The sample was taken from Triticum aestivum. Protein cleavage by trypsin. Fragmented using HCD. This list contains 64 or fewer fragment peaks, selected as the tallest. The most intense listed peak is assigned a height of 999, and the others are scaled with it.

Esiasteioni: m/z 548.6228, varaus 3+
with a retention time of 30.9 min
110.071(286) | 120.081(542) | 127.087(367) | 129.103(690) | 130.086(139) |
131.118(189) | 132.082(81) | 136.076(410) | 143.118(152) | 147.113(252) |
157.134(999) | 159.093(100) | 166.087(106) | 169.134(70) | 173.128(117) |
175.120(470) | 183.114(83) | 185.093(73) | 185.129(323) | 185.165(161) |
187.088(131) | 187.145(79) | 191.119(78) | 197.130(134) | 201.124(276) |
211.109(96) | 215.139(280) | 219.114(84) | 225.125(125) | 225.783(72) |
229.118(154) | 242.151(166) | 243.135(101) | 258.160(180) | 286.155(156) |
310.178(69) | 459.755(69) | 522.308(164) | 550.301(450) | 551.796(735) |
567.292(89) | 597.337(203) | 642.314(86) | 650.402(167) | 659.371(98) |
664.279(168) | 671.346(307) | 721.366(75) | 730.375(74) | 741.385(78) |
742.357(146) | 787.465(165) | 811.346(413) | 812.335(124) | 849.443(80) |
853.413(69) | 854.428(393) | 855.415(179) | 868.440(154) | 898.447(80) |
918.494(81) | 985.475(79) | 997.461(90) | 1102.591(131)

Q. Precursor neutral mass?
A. Mass (neutral) 1642.847 Da, computed as (m/z − 1.00728) × 3.

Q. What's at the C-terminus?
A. Arginine (R).

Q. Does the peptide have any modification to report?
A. No, there is none to report.

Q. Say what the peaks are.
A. y1 +R (175.120) | y4 +AYL (522.308) | y5 +K (650.402) | y6 +H (787.465) | y7 +M (918.494) | y7^2 (459.755) | y9 +PS (1102.591) | y9^2 (551.796) | y12^2 +ELD (730.375) | b2 +AI (185.129) | y12-H2O^2 (721.366) | a2 (157.134) | Imm-H (110.071) | Imm-Y (136.076)

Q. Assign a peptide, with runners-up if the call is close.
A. AIELDPSMHKAYLR (very high, 99%)

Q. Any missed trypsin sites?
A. Uncut after K10; total 1.

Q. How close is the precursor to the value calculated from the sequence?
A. Against the calculated m/z of 548.6240, the error is -2.2 ppm.

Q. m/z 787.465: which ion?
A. The signal at m/z 787.465 corresponds to y6, namely the last 6 residues (HKAYLR), charge 1+.